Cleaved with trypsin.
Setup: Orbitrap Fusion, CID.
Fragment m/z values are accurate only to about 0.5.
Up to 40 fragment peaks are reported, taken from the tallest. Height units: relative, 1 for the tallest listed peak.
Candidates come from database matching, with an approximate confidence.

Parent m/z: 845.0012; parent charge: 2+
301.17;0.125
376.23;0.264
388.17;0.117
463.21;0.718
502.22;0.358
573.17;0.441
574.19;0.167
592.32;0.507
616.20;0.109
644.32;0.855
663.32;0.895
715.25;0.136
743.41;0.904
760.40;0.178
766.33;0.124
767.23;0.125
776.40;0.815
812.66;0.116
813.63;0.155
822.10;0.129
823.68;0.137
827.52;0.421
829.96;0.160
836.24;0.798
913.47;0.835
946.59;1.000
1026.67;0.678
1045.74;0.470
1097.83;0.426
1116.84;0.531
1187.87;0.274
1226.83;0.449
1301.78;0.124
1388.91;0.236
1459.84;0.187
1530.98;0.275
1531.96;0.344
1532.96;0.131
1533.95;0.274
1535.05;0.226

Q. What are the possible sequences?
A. [+229.1629]-ASNAAVK[+42.0106]LAESK[+229.1629] - secure, 99%

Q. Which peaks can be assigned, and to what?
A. [(301.17, "b1"), (376.23, "y1"), (388.17, "b2"), (463.21, "y2"), (502.22, "b3"), (573.17, "b4"), (574.19, "b4 iso1"), (592.32, "y3"), (616.20, "a5"), (644.32, "b5"), (663.32, "y4"), (743.41, "b6"), (776.40, "y5"), (836.24, "p-H2O++"), (913.47, "b7"), (946.59, "y6"), (1026.67, "b8"), (1045.74, "y7"), (1097.83, "b9"), (1116.84, "y8"), (1187.87, "y9"), (1226.83, "b10"), (1301.78, "y10"), (1388.91, "y11")]

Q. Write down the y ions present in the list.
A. y1, y2, y3, y4, y5, y6, y7, y8, y9, y10 and y11.

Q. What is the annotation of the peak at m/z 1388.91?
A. Identity of m/z 1388.91: y11 - the last 11 residues (SNAAVKLAESK), charge 1+.